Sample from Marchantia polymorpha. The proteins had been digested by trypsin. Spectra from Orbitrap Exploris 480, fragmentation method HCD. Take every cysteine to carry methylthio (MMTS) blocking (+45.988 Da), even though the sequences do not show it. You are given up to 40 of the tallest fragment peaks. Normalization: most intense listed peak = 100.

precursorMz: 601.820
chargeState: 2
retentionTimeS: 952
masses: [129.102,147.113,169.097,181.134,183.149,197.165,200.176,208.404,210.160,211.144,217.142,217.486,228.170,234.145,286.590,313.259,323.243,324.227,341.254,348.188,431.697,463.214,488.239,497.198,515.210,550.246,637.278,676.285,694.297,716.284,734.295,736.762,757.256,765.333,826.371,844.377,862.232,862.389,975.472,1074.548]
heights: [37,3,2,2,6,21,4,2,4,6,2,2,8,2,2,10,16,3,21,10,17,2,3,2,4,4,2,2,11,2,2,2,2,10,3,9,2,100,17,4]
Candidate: KVIPAGSSDGGSK
Conf.: 99%
Mods: none | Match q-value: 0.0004 | Observed mass: 1201.625 Da | Termini: one end was not made by the enzyme | Order not shown by the fragments: none
Explained peaks: 129.102 is y1-H2O, 147.113 is y1, 169.097 is PA internal, 200.176 is a2, 210.160 is b2-H2O, 211.144 is b2-NH3, 228.170 is b2, 234.145 is y2, 313.259 is a3, 323.243 is b3-H2O, 324.227 is b3-NH3, 341.254 is b3, 348.188 is y4, 431.697 is y10 2+, 463.214 is y5, 488.239 is y11 2+, 515.210 is PAGSSD internal, 550.246 is y6, 637.278 is y7, 676.285 is y8-H2O, 694.297 is y8, 765.333 is y9, 844.377 is y10-H2O, 862.389 is y10, 975.472 is y11, 1074.548 is y12